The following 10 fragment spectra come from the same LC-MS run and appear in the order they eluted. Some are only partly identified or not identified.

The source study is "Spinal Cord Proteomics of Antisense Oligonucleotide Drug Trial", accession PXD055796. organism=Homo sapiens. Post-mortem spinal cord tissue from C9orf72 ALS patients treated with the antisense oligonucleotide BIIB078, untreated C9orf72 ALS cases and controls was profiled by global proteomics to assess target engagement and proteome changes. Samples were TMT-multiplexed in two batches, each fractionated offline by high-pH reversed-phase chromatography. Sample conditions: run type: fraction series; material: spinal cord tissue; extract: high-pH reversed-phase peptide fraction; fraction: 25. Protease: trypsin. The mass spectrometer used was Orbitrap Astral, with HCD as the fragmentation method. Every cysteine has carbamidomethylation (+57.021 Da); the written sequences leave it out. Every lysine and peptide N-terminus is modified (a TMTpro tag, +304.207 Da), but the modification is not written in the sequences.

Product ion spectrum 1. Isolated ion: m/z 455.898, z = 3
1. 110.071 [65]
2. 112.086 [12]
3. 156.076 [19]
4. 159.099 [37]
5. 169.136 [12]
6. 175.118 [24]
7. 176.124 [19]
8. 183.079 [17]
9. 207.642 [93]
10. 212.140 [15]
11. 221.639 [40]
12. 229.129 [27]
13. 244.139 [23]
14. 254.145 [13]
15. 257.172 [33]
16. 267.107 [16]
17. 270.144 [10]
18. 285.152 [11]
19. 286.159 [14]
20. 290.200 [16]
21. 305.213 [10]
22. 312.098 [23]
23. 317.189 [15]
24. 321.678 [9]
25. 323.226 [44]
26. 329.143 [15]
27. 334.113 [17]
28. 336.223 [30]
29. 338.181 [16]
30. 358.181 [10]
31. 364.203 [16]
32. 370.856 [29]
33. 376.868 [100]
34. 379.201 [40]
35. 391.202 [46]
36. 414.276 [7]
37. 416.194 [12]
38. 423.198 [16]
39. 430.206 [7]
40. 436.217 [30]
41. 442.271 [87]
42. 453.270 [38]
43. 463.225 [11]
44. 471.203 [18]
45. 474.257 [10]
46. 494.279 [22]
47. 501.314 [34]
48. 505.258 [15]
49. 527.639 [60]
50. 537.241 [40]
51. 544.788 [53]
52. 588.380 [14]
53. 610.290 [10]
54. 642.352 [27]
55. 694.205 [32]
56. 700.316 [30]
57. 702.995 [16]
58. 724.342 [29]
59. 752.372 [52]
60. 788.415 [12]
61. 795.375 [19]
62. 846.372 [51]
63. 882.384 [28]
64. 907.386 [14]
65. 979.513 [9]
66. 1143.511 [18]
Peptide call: HEANDYR[Deamidated]R
Certainty: 60%
Other candidates: HEAN[Deamidated]DYRR - 15%; anything else - 25%
Same sequence; the site is what is uncertain.
Fragment assignments, assuming the first:
m/z 442.271: b1
m/z 110.071: immonium H
m/z 221.639: b1++
m/z 436.217: b5++
m/z 724.342: y5
m/z 642.352: b3
m/z 175.118: y1
m/z 795.375: y6
m/z 286.159: b2++
m/z 907.386: y7-NH3
m/z 112.086: immonium R-NH3
m/z 610.290: y4
m/z 305.213: whole tag
m/z 321.678: b3++
m/z 414.276: a1

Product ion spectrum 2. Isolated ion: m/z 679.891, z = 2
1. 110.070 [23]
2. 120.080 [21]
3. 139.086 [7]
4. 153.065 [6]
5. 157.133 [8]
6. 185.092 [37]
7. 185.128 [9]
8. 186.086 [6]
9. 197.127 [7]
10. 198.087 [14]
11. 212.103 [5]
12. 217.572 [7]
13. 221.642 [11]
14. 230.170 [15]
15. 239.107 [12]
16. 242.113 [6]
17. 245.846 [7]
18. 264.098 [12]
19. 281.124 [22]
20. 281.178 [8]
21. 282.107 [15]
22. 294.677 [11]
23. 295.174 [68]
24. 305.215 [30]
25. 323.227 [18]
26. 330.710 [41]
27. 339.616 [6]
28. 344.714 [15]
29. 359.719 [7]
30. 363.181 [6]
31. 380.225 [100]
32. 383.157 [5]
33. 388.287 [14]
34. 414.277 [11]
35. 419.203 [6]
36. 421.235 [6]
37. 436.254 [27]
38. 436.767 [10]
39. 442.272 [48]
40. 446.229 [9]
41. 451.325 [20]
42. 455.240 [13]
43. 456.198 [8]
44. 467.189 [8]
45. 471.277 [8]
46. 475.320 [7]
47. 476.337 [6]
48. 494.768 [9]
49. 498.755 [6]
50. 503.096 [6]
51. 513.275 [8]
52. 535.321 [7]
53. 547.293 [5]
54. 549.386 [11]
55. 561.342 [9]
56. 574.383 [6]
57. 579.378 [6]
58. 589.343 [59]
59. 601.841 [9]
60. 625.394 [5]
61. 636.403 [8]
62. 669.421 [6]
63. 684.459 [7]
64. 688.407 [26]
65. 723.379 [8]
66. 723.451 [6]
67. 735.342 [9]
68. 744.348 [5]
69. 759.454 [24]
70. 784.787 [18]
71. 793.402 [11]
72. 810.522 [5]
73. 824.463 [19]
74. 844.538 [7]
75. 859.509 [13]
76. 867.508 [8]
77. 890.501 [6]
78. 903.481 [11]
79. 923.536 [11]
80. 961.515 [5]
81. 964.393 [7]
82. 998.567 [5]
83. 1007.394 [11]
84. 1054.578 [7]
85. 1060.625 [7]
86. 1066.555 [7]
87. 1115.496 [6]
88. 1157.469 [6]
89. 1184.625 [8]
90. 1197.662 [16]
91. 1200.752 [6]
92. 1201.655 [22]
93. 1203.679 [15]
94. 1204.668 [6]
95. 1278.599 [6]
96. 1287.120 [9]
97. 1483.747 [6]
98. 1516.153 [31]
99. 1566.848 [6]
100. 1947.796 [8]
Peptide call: MVGMGQK
Certainty: 65%
Other candidates: anything else - 35%
Fragment assignments:
m/z 305.215: whole tag
m/z 436.254: b1
m/z 451.325: y1
m/z 824.463: y5
m/z 923.536: y6
m/z 636.403: y3
m/z 723.379: b4
m/z 535.321: b2
m/z 579.378: y2

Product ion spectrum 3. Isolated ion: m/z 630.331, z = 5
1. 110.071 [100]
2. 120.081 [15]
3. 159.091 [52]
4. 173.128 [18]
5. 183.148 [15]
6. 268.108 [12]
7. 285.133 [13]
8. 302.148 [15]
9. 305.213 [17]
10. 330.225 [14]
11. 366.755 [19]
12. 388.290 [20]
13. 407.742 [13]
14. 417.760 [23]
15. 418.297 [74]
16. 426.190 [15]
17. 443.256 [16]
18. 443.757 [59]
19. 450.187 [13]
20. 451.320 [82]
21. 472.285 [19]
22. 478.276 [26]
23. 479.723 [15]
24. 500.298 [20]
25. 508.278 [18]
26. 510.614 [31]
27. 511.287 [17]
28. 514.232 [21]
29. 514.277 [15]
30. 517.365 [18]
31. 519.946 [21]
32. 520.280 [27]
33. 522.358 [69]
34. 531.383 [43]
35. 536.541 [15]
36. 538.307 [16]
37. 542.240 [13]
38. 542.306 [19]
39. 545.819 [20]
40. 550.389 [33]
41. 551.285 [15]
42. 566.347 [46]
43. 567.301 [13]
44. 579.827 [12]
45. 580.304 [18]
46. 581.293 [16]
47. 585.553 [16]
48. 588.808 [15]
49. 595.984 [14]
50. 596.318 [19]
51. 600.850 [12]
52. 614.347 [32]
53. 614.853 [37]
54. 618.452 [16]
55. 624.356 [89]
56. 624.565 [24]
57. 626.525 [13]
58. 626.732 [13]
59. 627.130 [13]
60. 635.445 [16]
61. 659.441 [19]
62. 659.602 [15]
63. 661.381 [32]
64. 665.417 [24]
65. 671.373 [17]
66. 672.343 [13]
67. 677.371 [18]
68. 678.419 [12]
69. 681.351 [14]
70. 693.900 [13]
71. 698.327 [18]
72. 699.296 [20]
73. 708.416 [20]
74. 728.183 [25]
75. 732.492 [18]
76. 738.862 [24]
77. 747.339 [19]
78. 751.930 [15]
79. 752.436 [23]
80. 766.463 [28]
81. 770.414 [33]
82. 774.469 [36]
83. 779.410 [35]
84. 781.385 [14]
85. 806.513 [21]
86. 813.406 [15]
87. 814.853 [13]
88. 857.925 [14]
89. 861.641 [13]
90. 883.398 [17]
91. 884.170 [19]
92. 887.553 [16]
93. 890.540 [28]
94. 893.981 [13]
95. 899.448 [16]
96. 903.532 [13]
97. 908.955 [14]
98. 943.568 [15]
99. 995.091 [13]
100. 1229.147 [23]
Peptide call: LIQFHFHWGSLDGQGSEHTVDK selected as M+1
Certainty: 99%
Monoisotopic mass: 3145.6231 Da; Intensity explained: 45%; Backbone bonds with an ion: 16 of 21; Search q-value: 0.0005
Fragment assignments:
m/z 110.071: immonium H
m/z 451.320: y1
m/z 418.297: b1
m/z 443.757: y5-NH3++
m/z 159.091: immonium W
m/z 566.347: y2
m/z 531.383: b2
m/z 614.853: b7++ 13C
m/z 779.410: b10++
m/z 770.414: b10-H2O++
m/z 614.347: b7++
m/z 766.463: y4
m/z 520.280: b10+++ 13C
m/z 738.862: y11++
m/z 665.417: y3
m/z 806.513: b4
m/z 519.946: b10+++
m/z 545.819: b6++
m/z 472.285: b5++
m/z 659.441: b3
m/z 596.318: b12+++ 13C
m/z 580.304: y8-NH3++
m/z 508.278: y6-NH3++
m/z 305.213: whole tag
m/z 443.256: y5-H2O++
m/z 899.448: b21+++
m/z 943.568: b5
m/z 588.808: y8++
m/z 120.081: immonium F
m/z 681.351: y10++
m/z 595.984: b12+++
m/z 903.532: y5
m/z 626.525: parent-H2O^5
m/z 626.732: parent-NH3^5
m/z 672.343: y10-H2O++
m/z 285.133: int. FH

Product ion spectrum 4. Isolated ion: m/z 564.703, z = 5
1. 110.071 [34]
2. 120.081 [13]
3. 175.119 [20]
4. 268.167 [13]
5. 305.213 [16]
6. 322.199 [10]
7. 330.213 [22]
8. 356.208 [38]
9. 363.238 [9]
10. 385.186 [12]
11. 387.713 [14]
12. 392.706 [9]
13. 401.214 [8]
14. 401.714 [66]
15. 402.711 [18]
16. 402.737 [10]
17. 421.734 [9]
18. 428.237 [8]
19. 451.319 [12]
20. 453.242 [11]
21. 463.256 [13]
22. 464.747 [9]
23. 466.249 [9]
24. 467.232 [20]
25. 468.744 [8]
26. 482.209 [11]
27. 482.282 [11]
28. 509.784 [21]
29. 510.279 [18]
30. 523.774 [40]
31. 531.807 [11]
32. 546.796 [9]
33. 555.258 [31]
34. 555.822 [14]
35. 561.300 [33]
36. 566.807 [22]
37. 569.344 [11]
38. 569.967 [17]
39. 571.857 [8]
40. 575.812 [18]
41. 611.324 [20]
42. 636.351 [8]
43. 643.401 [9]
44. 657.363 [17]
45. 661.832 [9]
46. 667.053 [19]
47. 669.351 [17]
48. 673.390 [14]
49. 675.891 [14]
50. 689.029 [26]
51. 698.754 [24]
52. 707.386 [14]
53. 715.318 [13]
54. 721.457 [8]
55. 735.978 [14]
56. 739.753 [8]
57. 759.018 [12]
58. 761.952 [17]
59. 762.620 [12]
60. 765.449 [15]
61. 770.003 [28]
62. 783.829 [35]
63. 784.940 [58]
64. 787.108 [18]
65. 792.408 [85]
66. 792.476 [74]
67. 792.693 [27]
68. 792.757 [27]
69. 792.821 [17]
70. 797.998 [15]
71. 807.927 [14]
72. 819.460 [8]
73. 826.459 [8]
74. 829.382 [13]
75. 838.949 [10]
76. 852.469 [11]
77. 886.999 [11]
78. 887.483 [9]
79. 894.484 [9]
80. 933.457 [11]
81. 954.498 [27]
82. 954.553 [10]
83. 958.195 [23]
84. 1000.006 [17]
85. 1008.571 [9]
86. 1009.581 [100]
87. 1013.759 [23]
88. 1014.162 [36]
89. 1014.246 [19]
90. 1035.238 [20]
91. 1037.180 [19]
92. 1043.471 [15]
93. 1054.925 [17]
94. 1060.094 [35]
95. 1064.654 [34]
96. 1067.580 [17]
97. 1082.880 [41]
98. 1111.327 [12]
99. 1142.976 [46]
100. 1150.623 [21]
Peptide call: SLHCMIPGIVAMHIETLEAVHR selected as M+1
Certainty: 85%
Other candidates: anything else - 15%
Monoisotopic mass: 2817.4777 Da; Intensity explained: 16%; Backbone bonds with an ion: 9 of 21; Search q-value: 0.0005
Fragment assignments:
m/z 401.714: b4++
m/z 523.774: b6++
m/z 110.071: immonium H
m/z 954.498: y8
m/z 467.232: b5++
m/z 611.324: y5
m/z 175.119: y1
m/z 1067.580: y9
m/z 305.213: whole tag
m/z 807.927: b12++
m/z 707.386: y6-NH3
m/z 482.282: y4
m/z 933.457: b5
m/z 392.706: b4-H2O++
m/z 468.744: y8-H2O++

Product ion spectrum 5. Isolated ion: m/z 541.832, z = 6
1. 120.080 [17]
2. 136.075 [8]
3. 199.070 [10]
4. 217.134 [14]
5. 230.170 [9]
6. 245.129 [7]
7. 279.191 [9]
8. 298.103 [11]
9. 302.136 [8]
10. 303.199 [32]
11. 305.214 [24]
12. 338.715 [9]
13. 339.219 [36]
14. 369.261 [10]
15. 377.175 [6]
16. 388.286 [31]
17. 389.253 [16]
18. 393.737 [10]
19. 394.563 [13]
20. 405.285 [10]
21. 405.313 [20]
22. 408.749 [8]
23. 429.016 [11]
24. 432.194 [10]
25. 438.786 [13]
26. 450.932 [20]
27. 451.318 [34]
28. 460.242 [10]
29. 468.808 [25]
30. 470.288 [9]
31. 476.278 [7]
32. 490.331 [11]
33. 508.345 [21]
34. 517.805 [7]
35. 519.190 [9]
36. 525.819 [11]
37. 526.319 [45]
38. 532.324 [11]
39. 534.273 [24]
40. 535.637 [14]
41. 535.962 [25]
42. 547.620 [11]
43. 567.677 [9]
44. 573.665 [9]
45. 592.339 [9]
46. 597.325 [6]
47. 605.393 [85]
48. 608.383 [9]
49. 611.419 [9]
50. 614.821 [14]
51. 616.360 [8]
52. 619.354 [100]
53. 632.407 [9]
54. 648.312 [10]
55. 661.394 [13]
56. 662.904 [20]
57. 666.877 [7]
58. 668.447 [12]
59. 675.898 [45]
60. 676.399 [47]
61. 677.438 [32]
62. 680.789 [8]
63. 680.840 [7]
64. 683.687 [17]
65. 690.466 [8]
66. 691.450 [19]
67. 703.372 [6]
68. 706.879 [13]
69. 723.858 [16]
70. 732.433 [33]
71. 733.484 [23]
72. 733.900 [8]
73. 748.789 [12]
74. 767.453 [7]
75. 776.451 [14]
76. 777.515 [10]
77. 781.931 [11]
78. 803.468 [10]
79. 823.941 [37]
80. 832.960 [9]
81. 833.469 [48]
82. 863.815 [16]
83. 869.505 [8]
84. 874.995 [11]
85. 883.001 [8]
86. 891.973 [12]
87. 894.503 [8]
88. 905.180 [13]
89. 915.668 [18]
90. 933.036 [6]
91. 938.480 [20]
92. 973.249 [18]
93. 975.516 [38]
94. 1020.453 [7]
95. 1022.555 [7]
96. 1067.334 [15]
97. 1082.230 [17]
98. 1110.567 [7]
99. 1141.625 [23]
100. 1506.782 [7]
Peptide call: KAQDEGLLSDVVPFKVPGK selected as M+2
Certainty: 99%
Monoisotopic mass: 3242.9385 Da; Intensity explained: 36%; Backbone bonds with an ion: 11 of 18; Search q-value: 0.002
Fragment assignments:
m/z 619.354: b6++
m/z 605.393: y3
m/z 833.469: b10++
m/z 676.399: b7++ 13C
m/z 526.319: b4++
m/z 675.898: b7++
m/z 451.318: y1
m/z 732.433: b8++
m/z 303.199: y3++
m/z 468.808: b3++
m/z 305.214: whole tag
m/z 508.345: y2
m/z 120.080: immonium F
m/z 490.331: y2-H2O
m/z 369.261: b1++
m/z 883.001: b11++
m/z 302.136: int. SDV
m/z 517.805: b4-NH3++

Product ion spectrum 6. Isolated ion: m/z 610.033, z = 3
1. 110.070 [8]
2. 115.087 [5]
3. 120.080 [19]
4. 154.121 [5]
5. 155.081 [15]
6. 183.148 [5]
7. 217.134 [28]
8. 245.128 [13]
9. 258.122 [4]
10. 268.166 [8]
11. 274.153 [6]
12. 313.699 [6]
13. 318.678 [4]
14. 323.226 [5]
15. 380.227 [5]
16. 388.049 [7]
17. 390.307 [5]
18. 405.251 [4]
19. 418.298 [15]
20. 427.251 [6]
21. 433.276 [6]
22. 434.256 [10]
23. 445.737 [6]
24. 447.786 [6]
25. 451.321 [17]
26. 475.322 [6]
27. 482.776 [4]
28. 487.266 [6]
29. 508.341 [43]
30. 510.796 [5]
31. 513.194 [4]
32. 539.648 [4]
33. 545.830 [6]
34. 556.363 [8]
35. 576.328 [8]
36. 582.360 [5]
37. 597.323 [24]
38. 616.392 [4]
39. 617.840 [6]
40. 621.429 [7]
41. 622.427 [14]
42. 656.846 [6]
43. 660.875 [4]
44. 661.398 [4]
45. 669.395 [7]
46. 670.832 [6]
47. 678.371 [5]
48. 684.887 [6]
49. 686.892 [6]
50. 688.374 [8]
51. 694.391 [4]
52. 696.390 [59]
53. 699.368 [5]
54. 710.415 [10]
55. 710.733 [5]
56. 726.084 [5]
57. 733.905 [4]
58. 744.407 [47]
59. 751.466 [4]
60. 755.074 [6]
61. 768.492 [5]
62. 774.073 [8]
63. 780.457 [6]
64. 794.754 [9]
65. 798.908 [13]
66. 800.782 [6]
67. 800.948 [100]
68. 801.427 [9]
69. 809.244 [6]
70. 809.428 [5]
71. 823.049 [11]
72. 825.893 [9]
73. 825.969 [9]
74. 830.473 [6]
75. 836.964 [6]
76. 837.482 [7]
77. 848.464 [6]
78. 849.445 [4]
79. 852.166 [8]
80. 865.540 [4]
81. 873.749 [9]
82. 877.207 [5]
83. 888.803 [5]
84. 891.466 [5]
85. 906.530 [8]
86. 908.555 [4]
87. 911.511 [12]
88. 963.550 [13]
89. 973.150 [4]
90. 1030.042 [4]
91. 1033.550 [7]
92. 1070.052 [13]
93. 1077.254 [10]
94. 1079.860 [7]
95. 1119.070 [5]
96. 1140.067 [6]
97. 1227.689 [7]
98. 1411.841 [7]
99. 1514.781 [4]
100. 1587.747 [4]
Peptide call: EYVPLGPFLGK
Certainty: 99%
Monoisotopic mass: 1827.0792 Da; Intensity explained: 25%; Backbone bonds with an ion: 9 of 10; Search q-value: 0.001
Fragment assignments:
m/z 696.390: b3
m/z 508.341: y2
m/z 597.323: b2
m/z 120.080: immonium F
m/z 451.321: y1
m/z 963.550: b6
m/z 434.256: b1
m/z 268.166: int. PLG
m/z 906.530: b5
m/z 621.429: y3
m/z 433.276: y5++
m/z 768.492: y4
m/z 678.371: b3-H2O
m/z 751.466: y4-NH3
m/z 865.540: y5
m/z 616.392: y9++

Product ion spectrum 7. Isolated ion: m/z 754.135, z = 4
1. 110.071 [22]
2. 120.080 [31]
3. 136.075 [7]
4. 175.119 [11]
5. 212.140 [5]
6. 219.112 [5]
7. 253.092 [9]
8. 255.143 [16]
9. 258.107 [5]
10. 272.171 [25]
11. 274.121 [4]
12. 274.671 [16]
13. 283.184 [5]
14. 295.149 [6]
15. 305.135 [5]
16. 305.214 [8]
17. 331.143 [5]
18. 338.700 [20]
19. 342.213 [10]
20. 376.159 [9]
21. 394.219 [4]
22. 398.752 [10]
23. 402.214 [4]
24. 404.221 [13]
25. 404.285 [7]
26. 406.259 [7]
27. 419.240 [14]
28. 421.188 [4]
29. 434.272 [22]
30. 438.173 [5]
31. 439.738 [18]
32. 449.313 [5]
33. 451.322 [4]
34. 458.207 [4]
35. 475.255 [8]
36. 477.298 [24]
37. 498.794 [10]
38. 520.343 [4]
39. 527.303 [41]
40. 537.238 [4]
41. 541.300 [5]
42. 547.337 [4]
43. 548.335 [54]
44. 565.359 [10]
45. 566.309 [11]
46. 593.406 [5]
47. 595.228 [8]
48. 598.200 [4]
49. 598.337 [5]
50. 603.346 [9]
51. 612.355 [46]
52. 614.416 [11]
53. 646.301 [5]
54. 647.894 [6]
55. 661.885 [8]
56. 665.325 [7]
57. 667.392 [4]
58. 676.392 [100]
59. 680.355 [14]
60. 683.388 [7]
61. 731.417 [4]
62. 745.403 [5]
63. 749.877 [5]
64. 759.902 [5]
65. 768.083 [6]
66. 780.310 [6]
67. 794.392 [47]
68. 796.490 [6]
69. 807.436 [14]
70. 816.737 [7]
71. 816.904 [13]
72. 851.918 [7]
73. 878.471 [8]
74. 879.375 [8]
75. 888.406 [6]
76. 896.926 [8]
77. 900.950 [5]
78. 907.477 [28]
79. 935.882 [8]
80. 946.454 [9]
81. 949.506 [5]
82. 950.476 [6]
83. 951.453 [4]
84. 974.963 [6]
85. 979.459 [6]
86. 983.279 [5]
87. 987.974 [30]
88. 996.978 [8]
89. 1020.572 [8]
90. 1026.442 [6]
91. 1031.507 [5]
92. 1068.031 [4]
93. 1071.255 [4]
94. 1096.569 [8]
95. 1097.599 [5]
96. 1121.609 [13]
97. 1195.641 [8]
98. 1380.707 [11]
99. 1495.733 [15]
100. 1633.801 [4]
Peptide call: TAAQMAAFVGQHDCVTIINNFFPR selected as M+1
Certainty: 99%
Monoisotopic mass: 3011.5071 Da; Intensity explained: 56%; Backbone bonds with an ion: 22 of 23; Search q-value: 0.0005
Fragment assignments:
m/z 676.392: b4
m/z 548.335: b3
m/z 794.392: y6
m/z 120.080: immonium F
m/z 987.974: b16-H2O++
m/z 907.477: y7
m/z 272.171: y2
m/z 477.298: b2
m/z 110.071: immonium H
m/z 255.143: y2-NH3
m/z 1495.733: y12
m/z 419.240: y3
m/z 680.355: y5
m/z 807.436: b5
m/z 1121.609: y9
m/z 816.904: b13++
m/z 175.119: y1
m/z 1380.707: b11
m/z 566.309: y4
m/z 376.159: int. NNF
m/z 253.092: int. HD
m/z 946.454: b15++
m/z 305.214: whole tag
m/z 1195.641: b9
m/z 1096.569: b8
m/z 878.471: b6
m/z 996.978: b16++
m/z 1020.572: y8
m/z 896.926: b14++
m/z 406.259: b1
m/z 950.476: y16-NH3++
m/z 888.406: b14-NH3++
m/z 331.143: int. AQM
m/z 949.506: b7
m/z 438.173: int. GQHD
m/z 219.112: int. AF
m/z 402.214: y3-NH3
m/z 1068.031: y18++
m/z 520.343: a3
m/z 274.121: int. MAA
m/z 421.188: int. MAAF

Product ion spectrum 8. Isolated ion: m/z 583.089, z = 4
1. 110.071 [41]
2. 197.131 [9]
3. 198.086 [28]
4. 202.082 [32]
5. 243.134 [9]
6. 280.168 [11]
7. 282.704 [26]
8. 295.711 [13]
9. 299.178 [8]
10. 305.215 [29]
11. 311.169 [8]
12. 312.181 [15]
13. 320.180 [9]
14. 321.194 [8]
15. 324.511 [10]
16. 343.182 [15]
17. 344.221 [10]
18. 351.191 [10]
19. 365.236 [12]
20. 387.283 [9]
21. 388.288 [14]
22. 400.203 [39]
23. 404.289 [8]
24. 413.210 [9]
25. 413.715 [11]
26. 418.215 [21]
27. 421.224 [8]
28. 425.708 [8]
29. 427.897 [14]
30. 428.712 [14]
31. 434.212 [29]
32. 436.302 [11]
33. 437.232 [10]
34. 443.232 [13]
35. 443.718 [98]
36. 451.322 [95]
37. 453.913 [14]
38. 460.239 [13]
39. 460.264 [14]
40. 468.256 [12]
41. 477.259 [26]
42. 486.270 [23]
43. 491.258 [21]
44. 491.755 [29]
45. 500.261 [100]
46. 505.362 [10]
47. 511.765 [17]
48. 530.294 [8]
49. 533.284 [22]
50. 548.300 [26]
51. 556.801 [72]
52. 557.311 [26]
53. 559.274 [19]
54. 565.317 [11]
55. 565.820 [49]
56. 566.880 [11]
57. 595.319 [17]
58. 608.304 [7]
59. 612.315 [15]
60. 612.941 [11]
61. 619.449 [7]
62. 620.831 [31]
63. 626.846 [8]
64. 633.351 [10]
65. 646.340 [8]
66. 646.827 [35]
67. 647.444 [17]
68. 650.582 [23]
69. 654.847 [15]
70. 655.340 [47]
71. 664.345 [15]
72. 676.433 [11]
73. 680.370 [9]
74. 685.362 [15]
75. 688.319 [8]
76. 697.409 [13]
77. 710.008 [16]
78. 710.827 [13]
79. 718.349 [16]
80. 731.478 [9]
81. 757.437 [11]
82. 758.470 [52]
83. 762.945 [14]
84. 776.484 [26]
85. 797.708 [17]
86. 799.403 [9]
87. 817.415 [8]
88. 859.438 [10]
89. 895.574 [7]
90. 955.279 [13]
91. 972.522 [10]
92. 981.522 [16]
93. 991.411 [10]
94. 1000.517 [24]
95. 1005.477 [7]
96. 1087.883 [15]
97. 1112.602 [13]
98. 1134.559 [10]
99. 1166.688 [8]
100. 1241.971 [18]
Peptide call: NEHNSILQSLLET[Dehydrated]LK
Certainty: 85%
Other candidates: anything else - 15%
Monoisotopic mass: 2328.3298 Da; Intensity explained: 47%; Backbone bonds with an ion: 12 of 14; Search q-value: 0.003
Fragment assignments:
m/z 500.261: b6++
m/z 443.718: b5++
m/z 451.322: y1
m/z 556.801: b7++
m/z 758.470: y4-H2O
m/z 655.340: b9-H2O++
m/z 110.071: immonium H
m/z 400.203: b4++
m/z 202.082: int. NS
m/z 620.831: b8++
m/z 305.215: whole tag
m/z 491.755: b6-NH3++
m/z 548.300: b2
m/z 282.704: y2++
m/z 776.484: y4
m/z 491.258: b6-H2O++
m/z 647.444: y3
m/z 981.522: b6-H2O
m/z 612.315: b8-NH3++
m/z 664.345: b9++
m/z 685.362: b3
m/z 343.182: b3++
m/z 1112.602: b7
m/z 243.134: int. LE
m/z 799.403: b4
m/z 530.294: b2-H2O

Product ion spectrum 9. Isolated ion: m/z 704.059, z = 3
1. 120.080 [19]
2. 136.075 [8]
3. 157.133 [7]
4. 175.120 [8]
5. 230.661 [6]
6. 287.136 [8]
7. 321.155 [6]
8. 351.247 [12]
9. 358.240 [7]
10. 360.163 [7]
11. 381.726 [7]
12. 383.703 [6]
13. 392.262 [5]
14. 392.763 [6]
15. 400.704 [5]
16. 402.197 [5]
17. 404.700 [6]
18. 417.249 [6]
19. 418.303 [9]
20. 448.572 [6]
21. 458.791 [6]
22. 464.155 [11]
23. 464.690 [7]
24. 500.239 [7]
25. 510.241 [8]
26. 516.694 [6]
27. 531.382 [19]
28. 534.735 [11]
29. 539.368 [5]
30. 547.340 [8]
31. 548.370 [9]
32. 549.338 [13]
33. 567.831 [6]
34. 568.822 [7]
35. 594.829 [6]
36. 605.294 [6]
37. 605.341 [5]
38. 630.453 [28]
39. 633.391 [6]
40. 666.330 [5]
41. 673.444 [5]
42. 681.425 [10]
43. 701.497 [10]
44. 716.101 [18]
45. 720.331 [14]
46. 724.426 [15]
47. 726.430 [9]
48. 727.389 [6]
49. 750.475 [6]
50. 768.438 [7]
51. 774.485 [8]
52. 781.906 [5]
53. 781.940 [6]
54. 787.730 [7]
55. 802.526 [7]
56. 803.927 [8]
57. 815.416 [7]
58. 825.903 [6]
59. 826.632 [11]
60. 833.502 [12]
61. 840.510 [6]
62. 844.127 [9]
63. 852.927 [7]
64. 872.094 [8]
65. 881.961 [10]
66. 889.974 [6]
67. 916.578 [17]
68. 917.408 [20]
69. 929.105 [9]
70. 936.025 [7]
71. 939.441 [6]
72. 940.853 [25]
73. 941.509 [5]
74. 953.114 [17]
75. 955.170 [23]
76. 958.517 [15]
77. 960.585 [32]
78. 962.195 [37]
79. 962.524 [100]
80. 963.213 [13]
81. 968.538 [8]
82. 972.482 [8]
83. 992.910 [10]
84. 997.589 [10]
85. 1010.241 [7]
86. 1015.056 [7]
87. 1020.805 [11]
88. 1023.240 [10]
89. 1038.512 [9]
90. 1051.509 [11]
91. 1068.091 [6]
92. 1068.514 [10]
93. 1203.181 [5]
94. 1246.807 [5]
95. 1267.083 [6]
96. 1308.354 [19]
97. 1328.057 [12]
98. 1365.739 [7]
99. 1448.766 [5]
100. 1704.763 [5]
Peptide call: ILVATN[Deamidated]LFGRGMDIER
Certainty: 65%
Other candidates: ILVATNLFGRGMDIER selected as M+1 - 5%; anything else - 30%
The extra dalton could be deamidation or an isotope peak.
Fragment assignments, assuming the first:
m/z 630.453: b3
m/z 120.080: immonium F
m/z 531.382: b2
m/z 724.426: b11++
m/z 720.331: y6
m/z 701.497: b4
m/z 418.303: b1
m/z 175.120: y1
m/z 968.538: b15++
m/z 287.136: y2-NH3
m/z 802.526: b5
m/z 417.249: y3

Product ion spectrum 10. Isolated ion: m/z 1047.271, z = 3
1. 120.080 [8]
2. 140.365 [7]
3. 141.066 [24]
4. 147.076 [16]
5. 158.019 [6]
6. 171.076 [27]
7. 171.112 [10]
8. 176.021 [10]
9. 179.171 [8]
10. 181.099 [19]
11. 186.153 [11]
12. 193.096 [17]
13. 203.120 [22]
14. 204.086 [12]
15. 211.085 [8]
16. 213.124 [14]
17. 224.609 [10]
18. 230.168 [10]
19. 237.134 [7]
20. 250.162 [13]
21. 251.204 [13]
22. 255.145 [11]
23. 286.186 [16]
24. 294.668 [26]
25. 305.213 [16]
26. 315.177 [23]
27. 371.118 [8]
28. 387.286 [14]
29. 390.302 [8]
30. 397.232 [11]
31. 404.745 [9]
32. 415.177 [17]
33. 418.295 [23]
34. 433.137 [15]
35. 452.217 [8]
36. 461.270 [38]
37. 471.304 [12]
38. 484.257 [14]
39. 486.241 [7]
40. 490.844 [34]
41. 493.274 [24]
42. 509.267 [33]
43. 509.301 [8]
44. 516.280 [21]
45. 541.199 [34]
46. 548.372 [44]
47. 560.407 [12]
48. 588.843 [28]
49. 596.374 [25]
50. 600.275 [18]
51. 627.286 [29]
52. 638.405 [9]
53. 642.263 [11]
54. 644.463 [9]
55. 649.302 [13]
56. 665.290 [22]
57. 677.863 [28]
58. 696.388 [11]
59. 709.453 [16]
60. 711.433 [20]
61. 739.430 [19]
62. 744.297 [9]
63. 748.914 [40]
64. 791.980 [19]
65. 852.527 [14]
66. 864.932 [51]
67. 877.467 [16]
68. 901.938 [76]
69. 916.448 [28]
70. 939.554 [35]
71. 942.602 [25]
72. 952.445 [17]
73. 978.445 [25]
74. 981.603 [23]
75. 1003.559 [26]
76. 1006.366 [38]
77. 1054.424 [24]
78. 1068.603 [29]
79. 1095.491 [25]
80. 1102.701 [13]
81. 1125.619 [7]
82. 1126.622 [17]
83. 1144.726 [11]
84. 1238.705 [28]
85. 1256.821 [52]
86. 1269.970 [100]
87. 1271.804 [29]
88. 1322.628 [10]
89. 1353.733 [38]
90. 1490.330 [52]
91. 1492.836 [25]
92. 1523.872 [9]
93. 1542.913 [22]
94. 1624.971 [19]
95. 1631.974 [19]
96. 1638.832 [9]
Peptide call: GYTLLSEGIDEMVGIIYKPK selected as M+1
Certainty: 99%
Monoisotopic mass: 3137.7868 Da; Intensity explained: 16%; Backbone bonds with an ion: 10 of 19; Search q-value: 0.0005
Fragment assignments:
m/z 1256.821: y5
m/z 548.372: y2
m/z 1353.733: b10
m/z 939.554: b6
m/z 490.844: y3++
m/z 1068.603: b7
m/z 1238.705: b9
m/z 739.430: b4
m/z 1126.622: b8 13C
m/z 852.527: b5
m/z 1125.619: b8